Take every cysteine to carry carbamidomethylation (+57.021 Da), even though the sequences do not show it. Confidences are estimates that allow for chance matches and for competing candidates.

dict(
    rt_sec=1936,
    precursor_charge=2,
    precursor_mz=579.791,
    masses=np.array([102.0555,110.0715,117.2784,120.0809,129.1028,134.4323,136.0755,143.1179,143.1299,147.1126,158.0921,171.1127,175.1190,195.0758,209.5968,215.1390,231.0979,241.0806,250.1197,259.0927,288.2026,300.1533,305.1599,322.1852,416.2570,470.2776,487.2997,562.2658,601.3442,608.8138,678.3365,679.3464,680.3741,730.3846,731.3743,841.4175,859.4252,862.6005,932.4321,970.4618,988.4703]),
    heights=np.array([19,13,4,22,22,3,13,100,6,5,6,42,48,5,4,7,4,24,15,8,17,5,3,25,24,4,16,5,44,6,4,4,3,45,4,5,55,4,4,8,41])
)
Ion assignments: 102.0555 = imm. E, 143.1179 = a2, 158.0921 = y1-NH3, 171.1127 = b2, 175.1190 = y1, 231.0979 = int EE-CO, 241.0806 = int EE-H2O, 259.0927 = int EE, 288.2026 = y2, 300.1533 = b3, 416.2570 = y3, 487.2997 = y4, 601.3442 = y5, 730.3846 = y6, 841.4175 = y7-H2O, 859.4252 = y7, 970.4618 = y8-H2O, 988.4703 = y8
Peptide call: GLEEENAQLR
Estimated confidence: 99%
Calculated monoisotopic mass: 1157.5677 Da; Bond coverage: 8 of 9; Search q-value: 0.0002; Order not fixed by the main ion series: G1-L2

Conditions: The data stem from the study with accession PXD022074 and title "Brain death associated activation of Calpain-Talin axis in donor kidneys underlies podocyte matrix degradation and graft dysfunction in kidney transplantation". Taxon: Homo sapiens. Sample details: run type: fraction series; material: kidney cortex biopsy, pooled; fraction: gel slice 08. For digestion, trypsin was used. Instrument | Q Exactive HF.